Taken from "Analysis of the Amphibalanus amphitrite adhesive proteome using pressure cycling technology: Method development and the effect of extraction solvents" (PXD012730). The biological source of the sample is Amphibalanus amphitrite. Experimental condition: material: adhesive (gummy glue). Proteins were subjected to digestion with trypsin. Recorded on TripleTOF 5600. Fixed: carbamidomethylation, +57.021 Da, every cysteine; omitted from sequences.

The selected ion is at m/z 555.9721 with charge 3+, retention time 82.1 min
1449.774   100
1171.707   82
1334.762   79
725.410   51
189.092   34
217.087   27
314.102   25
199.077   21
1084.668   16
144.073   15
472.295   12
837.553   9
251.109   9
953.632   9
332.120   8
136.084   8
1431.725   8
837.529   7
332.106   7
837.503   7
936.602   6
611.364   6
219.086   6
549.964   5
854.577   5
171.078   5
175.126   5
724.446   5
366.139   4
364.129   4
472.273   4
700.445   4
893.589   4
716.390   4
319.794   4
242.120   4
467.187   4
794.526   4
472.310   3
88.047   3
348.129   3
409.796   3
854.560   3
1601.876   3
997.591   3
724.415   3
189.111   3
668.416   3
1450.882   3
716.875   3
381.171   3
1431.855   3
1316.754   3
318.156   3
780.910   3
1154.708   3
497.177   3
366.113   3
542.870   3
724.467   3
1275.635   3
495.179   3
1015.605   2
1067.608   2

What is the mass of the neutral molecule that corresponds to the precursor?
Applying (m/z − 1.00728) × 3 yields 1664.894 Da.

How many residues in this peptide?
14 residues in total.

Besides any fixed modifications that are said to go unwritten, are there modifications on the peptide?
None to report.

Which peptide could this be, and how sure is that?
DTDYSMVILRPLSR [firm]

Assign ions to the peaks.
175.126 -> y1+; 189.092 -> a2+; 199.077 -> b2-H2O+; 217.087 -> b2+; 251.109 -> int. YS; 314.102 -> b3-H2O+; 332.106 -> b3+; 467.187 -> a4+; 472.295 -> y4+; 495.179 -> b4+; 497.177 -> int. DYSM; 549.964 -> prec-H2O+++; 611.364 -> y5-NH3+; 716.390 -> y12-H2O++; 716.875 -> y12-NH3++; 724.446 -> y6-NH3+; 725.410 -> y12++; 837.529 -> y7-NH3+; 854.560 -> y7+; 936.602 -> y8-NH3+; 953.632 -> y8+; 1067.608 -> y9-NH3+; 1084.668 -> y9+; 1154.708 -> y10-NH3+; 1171.707 -> y10+; 1316.754 -> y11-H2O+; 1334.762 -> y11+; 1431.725 -> y12-H2O+; 1449.774 -> y12+